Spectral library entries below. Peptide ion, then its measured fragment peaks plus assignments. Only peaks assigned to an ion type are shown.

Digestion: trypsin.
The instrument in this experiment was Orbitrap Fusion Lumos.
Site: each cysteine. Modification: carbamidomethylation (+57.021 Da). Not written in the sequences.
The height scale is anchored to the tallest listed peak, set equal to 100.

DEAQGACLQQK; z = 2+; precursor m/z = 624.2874
[101.0706] 8 = immonium Q
[102.0549] 3 = immonium E
[129.1024] 6 = y1-H2O
[130.0862] 4 = y1-NH3
[133.0424] 2 = immonium C(cam)
[147.1122] 11 = y1
[200.1024] 16 = int. AQ
[217.0815] 50 = a2
[245.0761] 89 = b2
[257.1242] 9 = int. QQ
[257.1609] 6 = y2-H2O
[258.1440] 12 = y2-NH3
[275.1703] 11 = y2
[289.0961] 10 = int. GAC
[298.1036] 4 = b3-H2O
[316.1129] 21 = b3
[385.2188] 9 = y3-H2O
[386.2033] 15 = y3-NH3
[402.1795] 11 = int. CLQ
[403.2297] 10 = y3
[484.1711] 2 = b5-NH3
[499.2902] 3 = y4-NH3
[516.3121] 16 = y4
[530.2399] 6 = int. CLQQ
[659.3155] 5 = y5-NH3
[676.3439] 26 = y5
[747.3785] 16 = y6
[787.3704] 9 = y7-NH3
[804.4013] 100 = y7
[915.4318] 31 = y8-NH3
[932.4600] 13 = y8
[1003.4977] 16 = y9
How sure: high, 99%

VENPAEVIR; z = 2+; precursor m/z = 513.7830
[102.0548] 3 = immonium E
[141.1019] 1 = int. PA-CO
[169.0968] 2 = int. PA
[175.1186] 8 = y1
[201.1230] 31 = a2
[212.1032] 3 = int. NP
[226.0819] 4 = int. EN-H2O
[229.1178] 28 = b2
[244.0920] 3 = int. EN
[288.2024] 6 = y2
[298.1395] 3 = int. PAE
[343.1601] 6 = b3
[387.2712] 7 = y3
[390.7174] 1 = y7-H2O++
[397.2069] 3 = int. PAEV
[412.1810] 2 = int. ENPA
[498.3073] 2 = y4-H2O
[505.2658] 1 = p-NH3++
[511.2450] 1 = b5
[516.3127] 12 = y4
[587.3506] 13 = y5
[666.3903] 1 = y6-H2O
[667.3755] 2 = y6-NH3
[684.4024] 100 = y6
[780.4334] 1 = y7-H2O
[781.4200] 6 = y7-NH3
[798.4450] 61 = y7
[909.4762] 2 = y8-H2O
[910.4630] 3 = y8-NH3
[927.4880] 13 = y8
How sure: high, 99%

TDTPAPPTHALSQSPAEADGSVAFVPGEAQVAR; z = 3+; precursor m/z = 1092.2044
[141.1012] 2 = int. PA-CO
[169.0972] 6 = int. PA
[175.1189] 4 = y1
[199.1083] 1 = int. TP
[201.0857] 1 = int. AE
[217.0821] 3 = b2
[246.1539] 2 = y2
[256.1277] 1 = int. SPA
[270.1447] 4 = int. TPA
[284.1230] 2 = int. PGE
[298.1377] 6 = int. PAE
[318.1286] 3 = b3
[355.1613] 2 = int. PGEA
[369.1770] 4 = int. PAEA
[385.1707] 4 = int. DTPA
[468.2077] 3 = b5-H2O
[483.2158] 3 = int. PGEAQ
[484.2030] 7 = int. PAEAD
[486.2184] 3 = b5
[504.2543] 2 = int. PPTHA
[544.3198] 8 = y5
[582.2836] 4 = int. PGEAQV
[617.3412] 3 = int. PPTHAL
[730.3840] 5 = y7
[810.4087] 6 = y8-NH3
[827.4357] 100 = y8
[851.4084] 1 = b17++
[918.4357] 2 = b9
[926.5032] 22 = y9
[989.4647] 3 = b10
[1007.4515] 2 = b21-H2O++
[1073.5717] 28 = y10
[1102.5625] 3 = b11
[1144.6082] 45 = y11
[1243.6742] 11 = y12
[1299.6310] 2 = b13-H2O
[1317.6383] 5 = b13
[1330.7095] 2 = y13
[1386.6482] 3 = b14-H2O
[1404.6743] 9 = b14
[1502.7505] 4 = y15
[1573.7751] 2 = y16
How sure: high, 99%

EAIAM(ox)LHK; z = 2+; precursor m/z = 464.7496
[102.0550] 12 = a1
[110.0710] 19 = immonium H
[129.1021] 33 = y1-H2O
[130.0862] 23 = y1-NH3
[147.1127] 43 = y1
[173.0918] 52 = a2
[183.0761] 51 = b2-H2O
[201.0866] 28 = b2
[219.0791] 7 = int. AM(ox)
[223.1551] 7 = int. LH-CO
[251.1497] 15 = int. LH
[266.1627] 15 = y2-H2O
[284.1707] 34 = y2
[296.1597] 14 = b3-H2O
[332.1619] 6 = int. IAM(ox)
[332.7113] 5 = y6-CH4SO++
[364.7094] 7 = y6++
[367.1954] 12 = b4-H2O
[397.2555] 40 = y3
[469.2234] 7 = int. AM(ox)LH
[480.2918] 15 = y4-CH4SO
[544.2924] 14 = y4
[551.3283] 55 = y5-CH4SO
[615.3265] 100 = y5
[664.4141] 15 = y6-CH4SO
[728.4181] 22 = y6
How sure: high, 99%

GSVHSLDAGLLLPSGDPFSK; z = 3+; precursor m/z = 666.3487
[110.0713] 3 = immonium H
[130.0864] 4 = y1-NH3
[157.0970] 3 = int. PS-CO
[185.0923] 5 = int. PS
[234.1446] 6 = y2
[298.1756] 6 = int. LPS
[332.1601] 4 = int. PFS
[357.1396] 14 = int. PSGD
[478.2655] 45 = y4
[581.2977] 3 = b6
[601.2593] 4 = int. PSGDPF
[650.3132] 6 = y6
[696.3324] 7 = b7
[737.3461] 15 = y7
[767.3710] 6 = b8
[806.3785] 4 = b9-H2O
[824.3892] 36 = b9
[834.3979] 100 = y8
[909.4725] 12 = a10
[919.4610] 7 = b10-H2O
[937.4731] 57 = b10
[947.4781] 7 = y9
[1050.5552] 27 = b11
How sure: high, 99%